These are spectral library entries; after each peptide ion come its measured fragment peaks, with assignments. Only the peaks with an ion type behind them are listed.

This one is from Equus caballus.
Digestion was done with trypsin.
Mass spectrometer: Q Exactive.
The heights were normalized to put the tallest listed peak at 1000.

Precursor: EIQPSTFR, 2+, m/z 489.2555
607.318[1000] (y_5),
101.071[673] (immonium Q),
215.138[663] (a_2),
120.081[522] (immonium F),
175.118[309] (y_1),
510.265[249] (y_4),
359.186[219] (y_6-H2O 2+),
225.123[184] (b_2-H2O),
735.377[141] (y_6),
322.186[121] (y_2),
718.349[119] (y_6-NH3),
305.160[101] (y_2-NH3),
423.233[87] (y_3),
158.092[80] (y_1-NH3),
590.290[74] (y_5-NH3),
589.307[73] (y_5-H2O),
102.055[69] (a_1),
353.181[59] (b_3-H2O),
304.162[58] (y_5 2+),
242.149[56] (int(IQ)),
243.133[53] (b_2),
112.087[46] (immonium R-NH3)
Match probability: 0.99

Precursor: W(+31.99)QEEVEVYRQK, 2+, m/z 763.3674
822.445[1000] (y_6),
1179.598[728] (y_9),
921.513[607] (y_7),
693.403[559] (y_5),
1050.556[512] (y_8),
102.055[473] (immonium E),
594.335[473] (y_4),
1307.656[285] (y_10),
229.118[281] (int(EV)),
645.327[232] (y_10-H2O 2+),
431.272[220] (y_3),
258.108[198] (int(QE)),
101.071[195] (immonium Q),
240.097[194] (int(QE-H2O)),
201.123[188] (int(EV-CO)),
369.140[167] (int(QEE-H2O)),
387.150[166] (int(QEE)),
577.309[160] (y_4-NH3),
230.113[154] (int(QE-CO)),
329.124[153] (b_2-H2O),
136.075[144] (immonium Y),
805.424[138] (y_6-NH3)
Match probability: 0.90